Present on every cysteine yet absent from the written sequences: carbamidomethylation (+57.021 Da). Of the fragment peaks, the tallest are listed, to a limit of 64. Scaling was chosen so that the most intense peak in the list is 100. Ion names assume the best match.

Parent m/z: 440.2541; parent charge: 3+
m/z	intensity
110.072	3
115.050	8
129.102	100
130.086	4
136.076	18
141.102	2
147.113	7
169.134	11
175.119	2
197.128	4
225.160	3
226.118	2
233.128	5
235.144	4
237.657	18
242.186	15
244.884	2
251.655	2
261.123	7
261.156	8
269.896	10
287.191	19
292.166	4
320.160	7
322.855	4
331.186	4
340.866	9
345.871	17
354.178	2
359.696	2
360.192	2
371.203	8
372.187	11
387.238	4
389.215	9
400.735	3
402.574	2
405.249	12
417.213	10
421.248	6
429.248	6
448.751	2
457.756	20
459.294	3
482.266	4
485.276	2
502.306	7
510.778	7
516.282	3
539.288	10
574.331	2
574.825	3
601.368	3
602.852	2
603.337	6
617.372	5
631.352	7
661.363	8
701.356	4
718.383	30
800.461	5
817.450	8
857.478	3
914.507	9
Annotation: {"147.113": "y(1) +K", "261.156": "y(2) +N", "389.215": "y(3) +Q", "631.352": "y(4) +K(+114.04)", "718.383": "y(5) +S", "359.696": "y(5)^2", "817.450": "y(6) +V", "914.507": "y(7) +P", "457.756": "y(7)^2", "539.288": "y(8)^2 +Y", "603.337": "y(9)^2 +K", "242.186": "b(2) +LK", "405.249": "b(3) +Y", "502.306": "b(4) +P", "251.655": "b(4)^2", "601.368": "b(5) +V", "129.102": "y(1)-H2O", "130.086": "y(1)-NH3", "371.203": "y(3)-H2O", "372.187": "y(3)-NH3", "701.356": "y(5)-NH3", "448.751": "y(7)-H2O^2", "225.160": "b(2)-NH3", "387.238": "b(3)-H2O", "485.276": "b(4)-NH3", "360.192": "int YPV", "429.248": "int VSK(+114.04)", "136.076": "imm(Y)"}
Leading candidate: LKYPVSK(+114.04)QNK
Match probability: 0.99
Modified residues: a diglycine remnant of ubiquitin on K7
Formula: C59H99N17O17
Error: -0.0 ppm
Taxon: Mus musculus
Observed mass: 1317.740 Da
Stretches of unproven order: none

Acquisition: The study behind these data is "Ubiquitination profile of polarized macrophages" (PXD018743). The sample under study is from Mus musculus. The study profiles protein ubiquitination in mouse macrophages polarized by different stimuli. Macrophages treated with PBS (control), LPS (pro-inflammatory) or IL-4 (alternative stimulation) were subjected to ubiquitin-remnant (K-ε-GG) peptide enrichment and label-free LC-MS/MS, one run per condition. Digestion: trypsin. Recorded with HCD fragmentation (instrument: Q Exactive).